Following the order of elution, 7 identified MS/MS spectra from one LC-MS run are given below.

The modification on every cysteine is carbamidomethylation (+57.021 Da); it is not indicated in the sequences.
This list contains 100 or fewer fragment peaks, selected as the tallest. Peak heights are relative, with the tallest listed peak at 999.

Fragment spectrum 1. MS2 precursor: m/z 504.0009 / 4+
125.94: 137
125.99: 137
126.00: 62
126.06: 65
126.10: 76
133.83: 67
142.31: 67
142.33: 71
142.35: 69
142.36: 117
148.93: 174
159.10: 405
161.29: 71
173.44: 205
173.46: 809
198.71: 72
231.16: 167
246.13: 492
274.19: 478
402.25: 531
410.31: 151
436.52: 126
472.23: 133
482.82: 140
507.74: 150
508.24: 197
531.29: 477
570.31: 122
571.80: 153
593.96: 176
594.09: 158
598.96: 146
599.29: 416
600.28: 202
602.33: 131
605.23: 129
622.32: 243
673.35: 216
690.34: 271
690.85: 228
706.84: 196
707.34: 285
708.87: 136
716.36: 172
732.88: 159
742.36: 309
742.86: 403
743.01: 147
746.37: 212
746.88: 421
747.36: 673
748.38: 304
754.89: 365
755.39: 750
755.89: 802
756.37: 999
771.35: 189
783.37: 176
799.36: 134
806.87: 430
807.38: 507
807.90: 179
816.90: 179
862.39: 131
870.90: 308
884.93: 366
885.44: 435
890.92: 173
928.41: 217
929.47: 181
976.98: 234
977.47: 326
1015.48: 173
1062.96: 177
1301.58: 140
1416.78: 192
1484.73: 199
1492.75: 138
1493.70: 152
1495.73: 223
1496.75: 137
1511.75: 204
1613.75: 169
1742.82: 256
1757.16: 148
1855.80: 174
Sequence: KQQEAAQQAAATTASEHSR 99%
Formula: C80H133N29O32 | Explained intensity: 36% | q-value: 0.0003 | Measured neutral mass: 2011.974 Da
Ions assigned: 159.10 is z1+, 246.13 is z2+, 274.19 is c2+, 402.25 is c3+, 472.23 is z9++, 507.74 is z10++, 531.29 is c4+, 571.80 is c11++, 600.28 is z5+H+, 602.33 is c5+, 622.32 is c12++, 673.35 is c6+, 706.84 is z14++, 707.34 is z14++ 13C, 742.36 is z15++, 742.86 is z15++ 13C, 771.35 is z7+, 806.87 is z16++, 807.38 is z16++ 13C, 870.90 is z17++, 884.93 is c17++, 885.44 is c17++ 13C, 929.47 is c8+, 1015.48 is z10+H+, 1613.75 is z16+H+

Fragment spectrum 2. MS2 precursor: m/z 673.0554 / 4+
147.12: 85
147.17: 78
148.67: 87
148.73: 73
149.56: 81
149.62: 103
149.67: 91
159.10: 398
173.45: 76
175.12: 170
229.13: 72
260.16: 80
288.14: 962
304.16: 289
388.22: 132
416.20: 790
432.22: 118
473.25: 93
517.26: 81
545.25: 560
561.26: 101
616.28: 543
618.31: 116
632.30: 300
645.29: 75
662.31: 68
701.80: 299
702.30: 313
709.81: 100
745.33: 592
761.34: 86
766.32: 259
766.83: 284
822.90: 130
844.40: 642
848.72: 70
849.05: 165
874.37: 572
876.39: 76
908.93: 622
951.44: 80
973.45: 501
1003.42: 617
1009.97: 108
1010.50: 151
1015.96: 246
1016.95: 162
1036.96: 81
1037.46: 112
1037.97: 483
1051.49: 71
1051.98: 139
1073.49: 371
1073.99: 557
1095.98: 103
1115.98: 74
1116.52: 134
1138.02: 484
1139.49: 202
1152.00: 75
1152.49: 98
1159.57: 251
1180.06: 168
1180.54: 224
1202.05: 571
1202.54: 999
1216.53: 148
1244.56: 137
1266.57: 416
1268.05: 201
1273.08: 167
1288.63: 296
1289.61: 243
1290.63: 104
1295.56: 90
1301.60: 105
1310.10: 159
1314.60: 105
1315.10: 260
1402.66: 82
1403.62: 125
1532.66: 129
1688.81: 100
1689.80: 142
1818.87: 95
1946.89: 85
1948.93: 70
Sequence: ELQETQQERENEREEEAEQER 99%
Formula: C105H169N35O48 | Explained intensity: 68% | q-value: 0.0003 | Measured neutral mass: 2688.192 Da
Ions assigned: 159.10 is z1+, 175.12 is y1+, 260.16 is c2+, 288.14 is z2+, 304.16 is y2+, 388.22 is c3+, 416.20 is z3+, 432.22 is y3+, 517.26 is c4+, 545.25 is z4+, 561.26 is y4+, 616.28 is z5+, 618.31 is c5+, 632.30 is y5+, 701.80 is z11++, 702.30 is z11++ 13C, 745.33 is z6+, 761.34 is y6+, 766.32 is z12++, 766.83 is z12++ 13C, 844.40 is c13++, 848.72 is z20+++, 849.05 is z20+++ 13C, 874.37 is z7+, 908.93 is c14++, 973.45 is c15++, 1003.42 is z8+, 1036.96 is z16++, 1037.46 is z16++ 13C, 1037.97 is c16++, 1073.49 is c17++, 1073.99 is c17++ 13C, 1138.02 is c18++, 1152.00 is z18++, 1159.57 is c9+, 1202.05 is c19++, 1266.57 is c20++, 1288.63 is c10+, 1402.66 is c11+, 1403.62 is z11+H+, 1532.66 is z12+H+

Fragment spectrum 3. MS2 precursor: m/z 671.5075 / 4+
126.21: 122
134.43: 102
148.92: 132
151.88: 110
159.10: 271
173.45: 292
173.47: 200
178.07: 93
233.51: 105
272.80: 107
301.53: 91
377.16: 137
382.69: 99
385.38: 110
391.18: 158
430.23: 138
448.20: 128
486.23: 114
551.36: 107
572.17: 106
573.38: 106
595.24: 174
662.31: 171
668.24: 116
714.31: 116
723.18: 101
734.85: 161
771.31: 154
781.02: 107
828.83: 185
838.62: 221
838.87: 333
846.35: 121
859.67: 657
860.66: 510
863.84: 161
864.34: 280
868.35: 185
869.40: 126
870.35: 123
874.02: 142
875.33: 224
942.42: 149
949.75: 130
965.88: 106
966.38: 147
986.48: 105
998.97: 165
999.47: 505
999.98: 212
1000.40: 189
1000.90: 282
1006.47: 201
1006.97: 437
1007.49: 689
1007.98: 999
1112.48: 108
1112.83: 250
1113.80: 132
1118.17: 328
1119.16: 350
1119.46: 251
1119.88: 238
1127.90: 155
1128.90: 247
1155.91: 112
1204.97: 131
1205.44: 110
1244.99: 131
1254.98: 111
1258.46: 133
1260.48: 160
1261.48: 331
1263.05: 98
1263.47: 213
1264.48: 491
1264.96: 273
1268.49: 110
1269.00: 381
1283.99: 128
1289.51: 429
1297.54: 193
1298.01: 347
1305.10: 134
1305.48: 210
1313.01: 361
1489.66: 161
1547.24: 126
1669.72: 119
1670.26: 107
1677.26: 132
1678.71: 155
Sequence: CVNGM[Oxidation]CICDDDYTGEDCRDRR 90%
Formula: C100H159N35O42S5 | Explained intensity: 10% | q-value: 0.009 | Measured neutral mass: 2682.001 Da
Ions assigned: 159.10 is z1+, 178.07 is c1+, 391.18 is c3+, 430.23 is z3+, 448.20 is c4+, 595.24 is c5+, 771.31 is z12++, 828.83 is z13++, 868.35 is c7+, 1127.90 is c18++, 1263.47 is c20++

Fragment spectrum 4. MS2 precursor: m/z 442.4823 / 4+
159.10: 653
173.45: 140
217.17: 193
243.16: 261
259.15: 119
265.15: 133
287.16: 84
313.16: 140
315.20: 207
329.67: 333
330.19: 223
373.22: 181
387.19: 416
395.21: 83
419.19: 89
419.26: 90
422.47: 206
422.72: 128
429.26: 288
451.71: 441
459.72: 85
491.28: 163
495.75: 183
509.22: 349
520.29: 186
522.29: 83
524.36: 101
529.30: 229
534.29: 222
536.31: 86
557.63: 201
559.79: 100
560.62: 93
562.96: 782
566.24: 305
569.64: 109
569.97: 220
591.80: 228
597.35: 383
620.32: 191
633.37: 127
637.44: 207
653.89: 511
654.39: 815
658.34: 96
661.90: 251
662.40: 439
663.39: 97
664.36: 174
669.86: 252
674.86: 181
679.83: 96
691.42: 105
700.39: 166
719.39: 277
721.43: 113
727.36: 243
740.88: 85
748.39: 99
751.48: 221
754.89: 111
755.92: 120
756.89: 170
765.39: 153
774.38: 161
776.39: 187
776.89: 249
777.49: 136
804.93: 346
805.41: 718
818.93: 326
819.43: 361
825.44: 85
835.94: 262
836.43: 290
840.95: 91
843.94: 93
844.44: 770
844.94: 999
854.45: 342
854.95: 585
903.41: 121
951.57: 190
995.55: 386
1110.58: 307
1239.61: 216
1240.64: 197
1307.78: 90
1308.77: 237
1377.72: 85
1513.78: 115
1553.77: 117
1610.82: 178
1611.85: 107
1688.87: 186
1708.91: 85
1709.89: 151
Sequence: AKLPPLNDEDEDVRR 99%
Formula: C74H123N23O27 | Explained intensity: 28% | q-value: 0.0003 | Measured neutral mass: 1765.900 Da
Ions assigned: 159.10 is z1+, 217.17 is c2+, 265.15 is z4++, 315.20 is z2+, 329.67 is z5++, 387.19 is z6++, 451.71 is z7++, 509.22 is z8++, 524.36 is c5+, 529.30 is z4+, 560.62 is z14+++, 566.24 is z9++, 620.32 is c11++, 637.44 is c6+, 658.34 is z5+, 727.36 is c13++, 751.48 is c7+, 774.38 is z6+H+, 776.39 is z13++, 776.89 is z13++ 13C, 805.41 is c14++, 995.55 is c9+, 1110.58 is c10+

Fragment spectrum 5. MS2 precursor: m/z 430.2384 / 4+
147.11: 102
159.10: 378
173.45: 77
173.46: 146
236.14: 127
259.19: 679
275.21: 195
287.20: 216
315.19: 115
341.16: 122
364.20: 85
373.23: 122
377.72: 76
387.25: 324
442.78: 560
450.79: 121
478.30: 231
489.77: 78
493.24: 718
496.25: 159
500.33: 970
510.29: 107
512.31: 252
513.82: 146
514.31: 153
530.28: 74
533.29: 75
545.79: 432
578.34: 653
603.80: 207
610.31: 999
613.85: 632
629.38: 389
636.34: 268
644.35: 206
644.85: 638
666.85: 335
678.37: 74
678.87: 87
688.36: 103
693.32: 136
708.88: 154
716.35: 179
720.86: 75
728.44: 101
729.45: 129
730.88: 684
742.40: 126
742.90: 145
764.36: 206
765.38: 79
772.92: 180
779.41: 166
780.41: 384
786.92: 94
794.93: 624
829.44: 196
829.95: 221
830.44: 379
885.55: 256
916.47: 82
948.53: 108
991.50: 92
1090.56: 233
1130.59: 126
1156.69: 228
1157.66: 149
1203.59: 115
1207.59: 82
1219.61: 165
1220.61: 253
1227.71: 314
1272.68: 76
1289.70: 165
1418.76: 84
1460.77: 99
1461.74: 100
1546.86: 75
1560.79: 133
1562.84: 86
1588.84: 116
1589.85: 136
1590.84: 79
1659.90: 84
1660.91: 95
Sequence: FAQEAEAARVELQKK 99%
Formula: C75H124N22O24 | Explained intensity: 60% | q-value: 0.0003 | Measured neutral mass: 1716.924 Da
Ions assigned: 147.11 is y1+, 236.14 is c2+, 259.19 is z2+, 275.21 is y2+, 315.19 is z5++, 364.20 is c3+, 387.25 is z3+, 442.78 is z7++, 478.30 is z8++, 493.24 is c4+, 496.25 is c9++, 500.33 is z4+, 513.82 is z9++, 530.28 is c14+++, 545.79 is c10++, 578.34 is z10++, 610.31 is c11++, 613.85 is z11++, 629.38 is z5+, 666.85 is c12++, 678.37 is z12++, 678.87 is z12++ 13C, 693.32 is c6+, 728.44 is z6+, 729.45 is z6+H+, 730.88 is c13++, 742.40 is z13++, 742.90 is z13++ 13C, 764.36 is c7+, 794.93 is c14++, 885.55 is z7+H+, 991.50 is c9+, 1090.56 is c10+, 1219.61 is c11+, 1227.71 is z11+H+, 1460.77 is c13+, 1588.84 is c14+

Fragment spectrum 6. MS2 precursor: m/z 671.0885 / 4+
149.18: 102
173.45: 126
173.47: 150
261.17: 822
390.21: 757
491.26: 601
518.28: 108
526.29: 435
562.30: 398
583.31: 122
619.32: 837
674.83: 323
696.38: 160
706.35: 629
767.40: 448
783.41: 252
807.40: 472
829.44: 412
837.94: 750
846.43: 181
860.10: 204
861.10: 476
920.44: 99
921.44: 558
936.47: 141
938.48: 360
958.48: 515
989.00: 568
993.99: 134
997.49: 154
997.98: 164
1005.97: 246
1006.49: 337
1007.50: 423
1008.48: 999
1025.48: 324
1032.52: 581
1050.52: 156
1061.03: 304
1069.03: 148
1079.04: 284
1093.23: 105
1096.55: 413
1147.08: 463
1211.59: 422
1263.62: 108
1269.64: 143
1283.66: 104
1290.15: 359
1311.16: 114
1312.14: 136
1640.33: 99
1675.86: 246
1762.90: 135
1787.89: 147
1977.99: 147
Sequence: SRETAGSTNSRPSIPVEESPGRNPGV 99%
Formula: C109H181N37O42 | Explained intensity: 77% | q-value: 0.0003 | Measured neutral mass: 2680.325 Da
Ions assigned: 261.17 is c2+, 390.21 is c3+, 491.26 is c4+, 526.29 is z5+, 562.30 is c5+, 583.31 is z6+, 619.32 is c6+, 674.83 is c13++, 696.38 is y7+, 706.35 is c7+, 767.40 is z8+, 783.41 is y8+, 807.40 is c8+, 829.44 is c16++, 837.94 is z16++, 860.10 is z25+++, 861.10 is c25+++, 920.44 is c9-H+, 921.44 is c9+, 938.48 is z18++, 958.48 is c18++, 989.00 is z19++, 1008.48 is c10+, 1025.48 is z10+, 1032.52 is z20++, 1050.52 is c20++, 1061.03 is z21++, 1079.04 is c21++, 1096.55 is z22++, 1147.08 is z23++, 1211.59 is z24++

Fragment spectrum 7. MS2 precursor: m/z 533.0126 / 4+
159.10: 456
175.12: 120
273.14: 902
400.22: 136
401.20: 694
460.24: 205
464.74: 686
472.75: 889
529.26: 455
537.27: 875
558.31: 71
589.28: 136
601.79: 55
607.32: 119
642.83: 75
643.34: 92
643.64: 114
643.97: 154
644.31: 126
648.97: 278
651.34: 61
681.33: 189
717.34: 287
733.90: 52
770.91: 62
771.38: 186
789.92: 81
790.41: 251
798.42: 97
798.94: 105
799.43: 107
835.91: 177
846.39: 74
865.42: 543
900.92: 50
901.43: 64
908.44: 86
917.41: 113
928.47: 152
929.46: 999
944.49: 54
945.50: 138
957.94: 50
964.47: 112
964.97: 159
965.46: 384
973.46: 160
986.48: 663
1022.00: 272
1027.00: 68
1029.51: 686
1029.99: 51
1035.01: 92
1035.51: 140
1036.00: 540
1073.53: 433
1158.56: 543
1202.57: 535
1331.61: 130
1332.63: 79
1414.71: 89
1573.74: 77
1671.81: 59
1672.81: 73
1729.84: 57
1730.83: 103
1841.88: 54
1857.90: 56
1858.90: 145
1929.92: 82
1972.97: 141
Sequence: ALEEEQEAREELERQNR 99%
Formula: C85H141N29O35 | Explained intensity: 62% | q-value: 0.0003 | Measured neutral mass: 2128.021 Da
Ions assigned: 159.10 is z1+, 175.12 is y1+, 273.14 is z2+, 400.22 is z6++, 401.20 is z3+, 460.24 is c4+, 464.74 is z7++, 529.26 is z8++, 537.27 is c9++, 558.31 is z4+H+, 589.28 is c5+, 601.79 is c10++, 607.32 is z9++, 642.83 is z10++, 643.34 is z10++ 13C, 643.64 is z15+++, 681.33 is z16+++, 717.34 is c6+, 771.38 is z12++, 799.43 is z6+, 835.91 is z13++, 846.39 is c7+, 865.42 is c14++, 917.41 is c8+, 928.47 is z7+, 929.46 is c15++, 986.48 is c16++, 1073.53 is c9+, 1202.57 is c10+, 1331.61 is c11+, 1414.71 is z11+H+, 1573.74 is c13+, 1671.81 is z13+H+, 1672.81 is z13+H+ 13C, 1729.84 is c14+, 1730.83 is c14+ 13C, 1857.90 is c15+

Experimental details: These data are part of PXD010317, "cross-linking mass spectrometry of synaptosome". Derived from Mus musculus. Experimental condition: run type: fraction series; strain: C57BL/6; material: cerebellum; extract: synaptosome fraction; treatment: DSSO cross-linking; fraction: SCX fraction 19. Proteolysis: trypsin. Instrument: LTQ Orbitrap Elite, ETD.